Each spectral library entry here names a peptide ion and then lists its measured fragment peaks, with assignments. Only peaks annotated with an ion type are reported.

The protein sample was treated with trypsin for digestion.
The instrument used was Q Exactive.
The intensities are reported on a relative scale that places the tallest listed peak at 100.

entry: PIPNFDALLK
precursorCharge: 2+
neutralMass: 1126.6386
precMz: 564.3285
mz: [120.08, 129.10, 130.09, 147.11, 183.15, 184.11, 185.13, 211.14, 212.10, 260.20, 300.16, 334.14, 359.17, 373.28, 377.14, 444.32, 448.18, 450.74, 474.20, 545.24, 559.35, 658.32, 706.41, 755.38, 820.46, 917.51]
intensity: [8, 10, 9, 13, 100, 5, 2, 14, 25, 8, 3, 7, 12, 4, 3, 10, 6, 2, 20, 23, 6, 16, 9, 2, 13, 35]
ion: ["imm. F", "y1-H2O", "y1-NH3", "y1", "a2", "int. PN-CO", "int. AL", "b2", "int. PN", "y2", "int. DAL", "int. FDA", "int. PNF", "y3", "int. NFD", "y4", "int. NFDA", "y8-NH3(2+)", "int. PNFD", "int. PNFDA", "y5", "int. PNFDAL", "y6", "b7", "y7", "y8"]
Match confidence: very strong, 99%

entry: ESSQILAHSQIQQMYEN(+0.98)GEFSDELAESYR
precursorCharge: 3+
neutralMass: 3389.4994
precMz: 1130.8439
mz: [242.15, 257.12, 293.11, 414.16, 425.22, 527.25, 554.26, 625.30, 716.86, 738.38, 867.42, 953.47, 982.46, 1063.52, 1069.48, 1081.52, 1176.60, 1194.61, 1216.55, 1322.67, 1402.61, 1500.64, 1517.64, 1581.78, 1629.67, 1646.68, 1809.75]
intensity: [6, 15, 7, 10, 35, 9, 15, 37, 5, 36, 46, 6, 16, 36, 55, 22, 12, 42, 72, 28, 76, 11, 100, 7, 26, 26, 15]
ion: ["int. QI", "int. QQ", "int. YE", "b4-H2O", "y3", "b5-H2O", "y4", "y5", "b13-H2O(2+)", "y6", "y7", "b9", "y8", "b10-H2O", "y9", "b10", "b11-H2O", "b11", "y10", "b12", "y12", "y13-NH3", "y13", "b14", "y14-NH3", "y14", "y15"]
Match confidence: very strong, 99%

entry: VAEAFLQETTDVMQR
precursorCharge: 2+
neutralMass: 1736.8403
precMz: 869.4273
mz: [101.07, 120.08, 143.12, 171.11, 175.12, 201.09, 272.12, 300.16, 533.29, 850.40, 979.44, 1107.51, 1220.58]
intensity: [41, 100, 22, 72, 28, 13, 17, 28, 72, 27, 33, 53, 38]
ion: ["imm. Q", "imm. F", "a2", "b2", "y1", "int. AE", "int. AEA", "b3", "y4", "y7", "y8", "y9", "y10"]
Match confidence: very strong, 99%

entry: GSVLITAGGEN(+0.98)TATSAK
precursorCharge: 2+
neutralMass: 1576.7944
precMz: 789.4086
mz: [129.10, 147.11, 226.12, 244.13, 305.18, 329.22, 357.21, 406.23, 477.27, 578.32, 693.34, 879.41, 936.43, 1007.47, 1108.51, 1221.60]
intensity: [20, 6, 46, 39, 7, 12, 33, 8, 7, 34, 21, 8, 62, 30, 100, 21]
ion: ["y1-H2O", "y1", "b3-H2O", "b3", "y3", "a4", "b4", "y4", "y5", "y6", "y7", "y9", "y10", "y11", "y12", "y13"]
Match confidence: very strong, 99%